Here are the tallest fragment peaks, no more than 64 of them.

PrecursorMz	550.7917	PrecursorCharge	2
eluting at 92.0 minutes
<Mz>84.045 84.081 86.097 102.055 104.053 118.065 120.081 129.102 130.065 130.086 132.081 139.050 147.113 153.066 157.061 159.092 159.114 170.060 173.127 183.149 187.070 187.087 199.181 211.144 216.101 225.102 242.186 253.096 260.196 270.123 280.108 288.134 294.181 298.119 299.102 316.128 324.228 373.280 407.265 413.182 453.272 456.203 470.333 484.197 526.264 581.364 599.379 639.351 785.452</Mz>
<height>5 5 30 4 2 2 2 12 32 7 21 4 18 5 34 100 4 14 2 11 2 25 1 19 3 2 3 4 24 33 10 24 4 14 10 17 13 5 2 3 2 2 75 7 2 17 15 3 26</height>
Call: EWWEPLLK
Est. probability: 99%
Chemical formula: C55H77N11O13
Precursor mass error: -1.3 ppm
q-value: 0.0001
Order not shown by the fragments: E1-W2
What each peak is: 159.09 is W immonium | 470.33 is y4 | 86.10 is L/I immonium | 785.45 is y6 | 288.13 is a2 | 260.20 is y2 | 211.14 is int. PL | 147.11 is y1 | 581.36 is y5-H2O | 316.13 is b2 | 599.38 is y5 | 298.12 is b2-H2O | 324.23 is int. PLL | 129.10 is y1-H2O | 183.15 is int. PL-CO | 130.09 is y1-NH3 | 484.20 is b3-H2O | 373.28 is y3 | 84.08 is K-NH3 immonium | 84.05 is E-H2O immonium | 102.06 is a1 | 242.19 is y2-H2O | 413.18 is int. WEP | 453.27 is int. EPLL | 526.26 is int. WEPL

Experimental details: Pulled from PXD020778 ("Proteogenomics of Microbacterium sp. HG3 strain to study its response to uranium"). The sample was sourced from Microbacterium sp. Experimental condition: strain: HG3. Digest: trypsin. The instrument in this experiment was Q Exactive HF.